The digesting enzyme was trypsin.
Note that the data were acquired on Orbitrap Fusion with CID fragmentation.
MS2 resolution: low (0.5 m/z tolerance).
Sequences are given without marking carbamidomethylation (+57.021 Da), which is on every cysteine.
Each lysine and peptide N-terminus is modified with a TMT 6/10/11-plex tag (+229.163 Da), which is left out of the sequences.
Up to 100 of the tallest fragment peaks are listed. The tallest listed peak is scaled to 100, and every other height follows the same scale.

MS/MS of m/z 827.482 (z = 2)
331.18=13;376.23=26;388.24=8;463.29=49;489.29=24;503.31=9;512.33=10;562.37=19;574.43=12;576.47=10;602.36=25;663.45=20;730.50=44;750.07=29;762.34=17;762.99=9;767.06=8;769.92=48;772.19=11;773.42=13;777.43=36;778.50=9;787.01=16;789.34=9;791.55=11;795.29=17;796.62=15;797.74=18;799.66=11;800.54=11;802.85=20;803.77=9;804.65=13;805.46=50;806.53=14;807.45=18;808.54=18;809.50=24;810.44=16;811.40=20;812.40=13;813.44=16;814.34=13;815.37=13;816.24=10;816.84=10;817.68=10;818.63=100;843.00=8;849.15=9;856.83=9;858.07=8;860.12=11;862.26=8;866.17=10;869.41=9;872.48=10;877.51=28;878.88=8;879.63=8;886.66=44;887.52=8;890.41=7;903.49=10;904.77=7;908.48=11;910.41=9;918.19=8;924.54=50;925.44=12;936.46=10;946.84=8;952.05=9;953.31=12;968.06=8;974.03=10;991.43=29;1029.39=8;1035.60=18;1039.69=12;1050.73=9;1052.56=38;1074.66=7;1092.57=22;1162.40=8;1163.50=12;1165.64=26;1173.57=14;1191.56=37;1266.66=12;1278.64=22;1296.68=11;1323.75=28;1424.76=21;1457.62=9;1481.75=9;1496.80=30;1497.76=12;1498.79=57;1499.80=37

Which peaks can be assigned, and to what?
[(376.23, "y1"), (463.29, "y2"), (562.37, "y3"), (663.45, "y4"), (777.43, "y5"), (924.54, "y6"), (1052.56, "y7"), (1165.64, "y8"), (1266.66, "y9"), (1323.75, "y10"), (331.18, "b1"), (388.24, "b2"), (489.29, "b3"), (602.36, "b4"), (730.50, "b5"), (877.51, "b6"), (991.43, "b7"), (1092.57, "b8"), (1191.56, "b9"), (1278.64, "b10"), (1074.66, "b8-H2O"), (1173.57, "b9-H2O"), (574.43, "a4 or y8-H2O^2"), (818.63, "precursor-H2O^2"), (778.50, "y5 isotope"), (925.44, "y6 isotope")]

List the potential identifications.
TGTLQFNTVSK (0.99)

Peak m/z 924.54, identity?
Ion y6 is the peak at m/z 924.54: the last 6 residues (FNTVSK), charge 1+.

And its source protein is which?
Junctional adhesion molecule B (JAM2, P57087), residues 196 to 206.